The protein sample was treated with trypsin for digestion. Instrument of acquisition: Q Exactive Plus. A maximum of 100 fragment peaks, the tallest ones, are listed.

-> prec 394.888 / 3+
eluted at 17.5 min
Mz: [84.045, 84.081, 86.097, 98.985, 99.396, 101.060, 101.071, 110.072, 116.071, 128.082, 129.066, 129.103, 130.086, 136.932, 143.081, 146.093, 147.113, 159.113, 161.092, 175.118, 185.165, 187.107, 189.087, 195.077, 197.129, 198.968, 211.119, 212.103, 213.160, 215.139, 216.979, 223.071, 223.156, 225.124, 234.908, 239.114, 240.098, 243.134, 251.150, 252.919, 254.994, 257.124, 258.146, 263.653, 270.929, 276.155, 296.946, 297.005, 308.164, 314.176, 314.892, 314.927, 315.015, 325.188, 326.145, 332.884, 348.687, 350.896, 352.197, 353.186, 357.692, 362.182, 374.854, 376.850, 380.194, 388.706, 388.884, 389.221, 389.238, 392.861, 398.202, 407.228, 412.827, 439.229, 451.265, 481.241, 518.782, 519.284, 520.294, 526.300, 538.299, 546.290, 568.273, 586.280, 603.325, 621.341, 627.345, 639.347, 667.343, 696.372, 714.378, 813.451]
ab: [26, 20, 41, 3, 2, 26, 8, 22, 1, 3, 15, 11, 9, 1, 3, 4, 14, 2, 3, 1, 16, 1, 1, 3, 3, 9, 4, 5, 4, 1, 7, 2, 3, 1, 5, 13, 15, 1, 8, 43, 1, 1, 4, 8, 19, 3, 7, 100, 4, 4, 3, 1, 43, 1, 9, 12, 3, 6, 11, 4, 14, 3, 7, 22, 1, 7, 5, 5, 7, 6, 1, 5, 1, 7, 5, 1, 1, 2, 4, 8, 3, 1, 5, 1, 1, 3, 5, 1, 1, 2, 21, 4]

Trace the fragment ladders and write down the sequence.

The uncharged mass of the precursor at m/z 394.888 (3+) is 1181.642 Da.

y series, reading in from the C-terminus, initial value water plus a proton (19.018):
y1 147.113: +128.095 = K
y2 276.155: +129.042 = E
y3 389.238: +113.083 = L/I
y4 526.300: +137.062 = H
y5 627.345: +101.045 = T
y6 714.378: +87.033 = S
y7 813.451: +99.073 = V
From the last y ion to the intact peptide (MH+): 369.20 = a gap of unknown composition

Partial sequence: (369.20 Da)VSTHLEK. L = Leu or Ile.

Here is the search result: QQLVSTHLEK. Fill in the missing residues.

- QQL: calculated 369.201, observed 369.20
Total: 1181.640 Da calculated, 1181.642 Da from the precursor.

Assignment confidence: very high
Peak annotations: 86.10 immonium L/I; 84.05 immonium E-H2O; 110.07 immonium H; 714.38 y6; 84.08 immonium K-NH3; 240.10 b2-NH3; 147.11 y1; 357.69 y6^2; 239.11 b2-H2O; 129.10 y1-H2O; 352.20 b3-H2O; 130.09 y1-NH3; 326.15 STH internal; 263.65 y4^2; 526.30 y4; 101.07 a1; 388.71 b7-H2O^2; 439.23 STHL internal; 389.24 y3; 451.27 b4-H2O; 627.35 y5; 389.22 parent-H2O^3 M+1; 388.88 parent-H2O^3; 407.23 y7^2; 314.18 y5^2; 353.19 b3-NH3; 258.15 y2-H2O; 813.45 y7; 276.16 y2; 538.30 b5-H2O; 348.69 y6-H2O^2; 362.18 HLE-H2O internal; 519.28 y9-NH3^2; 696.37 y6-H2O; 380.19 HLE internal; 257.12 b2; 639.35 b6-H2O; 481.24 THLE internal